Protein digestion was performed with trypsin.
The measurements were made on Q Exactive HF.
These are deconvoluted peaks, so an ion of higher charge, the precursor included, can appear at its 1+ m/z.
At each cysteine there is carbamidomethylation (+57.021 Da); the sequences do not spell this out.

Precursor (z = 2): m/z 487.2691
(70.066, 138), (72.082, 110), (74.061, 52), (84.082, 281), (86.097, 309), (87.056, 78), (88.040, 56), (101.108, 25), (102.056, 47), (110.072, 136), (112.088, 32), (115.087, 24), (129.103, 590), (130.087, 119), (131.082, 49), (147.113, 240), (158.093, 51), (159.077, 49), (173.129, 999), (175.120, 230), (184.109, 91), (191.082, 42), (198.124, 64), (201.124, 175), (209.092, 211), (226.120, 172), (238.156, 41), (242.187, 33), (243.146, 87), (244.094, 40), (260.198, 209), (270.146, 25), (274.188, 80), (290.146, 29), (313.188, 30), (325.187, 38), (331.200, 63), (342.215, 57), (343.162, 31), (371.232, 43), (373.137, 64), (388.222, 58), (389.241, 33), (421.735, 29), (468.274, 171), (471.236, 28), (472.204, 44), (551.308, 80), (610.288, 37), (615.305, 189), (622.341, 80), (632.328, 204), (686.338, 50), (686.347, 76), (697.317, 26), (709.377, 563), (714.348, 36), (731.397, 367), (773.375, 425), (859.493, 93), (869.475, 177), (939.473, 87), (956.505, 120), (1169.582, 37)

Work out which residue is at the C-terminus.
K = lysine.

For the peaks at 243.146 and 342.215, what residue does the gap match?
For a gap of 99.069, the match is valine (V), with residue mass 99.068.

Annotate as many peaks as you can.
72.082 imm V | 84.082 imm K-NH3 | 86.097 imm L/I | 87.056 a1 | 101.108 imm K | 102.056 imm E | 129.103 y1-H2O | 130.087 y1-NH3 | 147.113 y1 | 226.120 b2-NH3 | 242.187 y2-H2O | 243.146 b2 | 260.198 y2 | 325.187 b3-NH3 | 342.215 b3 | 343.162 internal-VNE | 371.232 y3-H2O | 373.137 internal-NEE | 389.241 y3 | 421.735 y7-NH3 2+ | 472.204 internal-VNEE | 615.305 y5-NH3 | 632.328 y5 | 686.347 a6 | 697.317 b6-NH3 | 714.348 b6 | 731.397 y6 | 859.493 y7

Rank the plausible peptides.
NKVNEELK (0.99)

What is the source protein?
ATP-dependent Clp protease ATP-binding subunit ClpC1 (clpC4, A0ABY3Z1N9), residues 692 to 699.